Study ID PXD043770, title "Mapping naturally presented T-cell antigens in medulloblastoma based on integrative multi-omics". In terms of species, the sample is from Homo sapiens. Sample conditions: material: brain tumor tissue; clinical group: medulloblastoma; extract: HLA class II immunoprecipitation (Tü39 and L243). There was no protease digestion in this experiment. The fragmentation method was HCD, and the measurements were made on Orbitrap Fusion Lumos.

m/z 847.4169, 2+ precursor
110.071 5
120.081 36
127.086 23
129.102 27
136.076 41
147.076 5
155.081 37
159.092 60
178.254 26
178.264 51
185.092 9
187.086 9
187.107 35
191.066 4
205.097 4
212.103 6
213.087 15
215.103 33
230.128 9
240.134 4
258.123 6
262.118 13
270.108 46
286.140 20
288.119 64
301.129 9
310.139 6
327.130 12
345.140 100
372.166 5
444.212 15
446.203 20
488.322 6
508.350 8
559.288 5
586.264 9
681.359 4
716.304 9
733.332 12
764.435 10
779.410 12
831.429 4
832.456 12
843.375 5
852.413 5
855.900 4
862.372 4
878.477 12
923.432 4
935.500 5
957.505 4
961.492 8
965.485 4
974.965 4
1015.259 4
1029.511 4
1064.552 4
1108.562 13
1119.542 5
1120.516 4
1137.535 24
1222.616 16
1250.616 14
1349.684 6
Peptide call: DVAWNFEKFLVGPDG
Assignment confidence: secure
Lower-ranked matches: none in contention
Mods: none; Chemical formula: C80H112N18O23; Monoisotopic mass: 1692.8148 Da; Precursor error: +2.6 ppm; Intensity explained: 69%; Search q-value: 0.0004; From protein: Glutathione peroxidase 1 (GPX1, P07203); Species: Homo sapiens; Measured neutral mass: 1692.819 Da; Residues whose order the peaks leave open: D1-V2, K8-F9, D14-G15
Ion assignments:
m/z 191.07: y(2)
m/z 288.12: y(3)
m/z 345.14: y(4)
m/z 444.21: y(5)
m/z 832.46: y(8)
m/z 961.49: y(9)
m/z 1108.56: y(10)
m/z 1222.62: y(11)
m/z 215.10: b(2)
m/z 286.14: b(3)
m/z 586.26: b(5)
m/z 733.33: b(6)
m/z 862.37: b(7)
m/z 1137.54: b(9)
m/z 1250.62: b(10)
m/z 1349.68: b(11)
m/z 270.11: y(3)-H2O
m/z 327.13: y(4)-H2O
m/z 716.30: b(6)-NH3
m/z 1120.52: b(9)-NH3
m/z 187.11: a(2)
m/z 127.09: internal GP-CO
m/z 155.08: internal GP
m/z 185.09: internal PD-CO
m/z 213.09: internal PD
m/z 230.13: internal AW-CO
m/z 258.12: internal AW
m/z 262.12: internal NF
m/z 301.13: internal WN
m/z 372.17: internal AWN
m/z 488.32: internal KFLV
m/z 120.08: imm F
m/z 159.09: imm W